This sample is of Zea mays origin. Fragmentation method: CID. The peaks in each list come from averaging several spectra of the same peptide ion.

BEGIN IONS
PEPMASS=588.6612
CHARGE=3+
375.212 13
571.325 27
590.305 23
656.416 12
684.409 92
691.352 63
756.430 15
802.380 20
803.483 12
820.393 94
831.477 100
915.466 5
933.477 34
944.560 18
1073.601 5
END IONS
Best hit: AFRPVLFLETSQLDK (0.99)
Chemical formula: C82H130N20O23
Share of listed intensity explained: 97%
Marked peaks: 590.305 [y5] | 691.352 [y6] | 820.393 [y7] | 933.477 [y8] | 375.212 [b3] | 571.325 [b5] | 684.409 [b6] | 831.477 [b7] | 944.560 [b8] | 1073.601 [b9] | 802.380 [y7-H2O] | 915.466 [y8-H2O] | 656.416 [a6] | 803.483 [a7]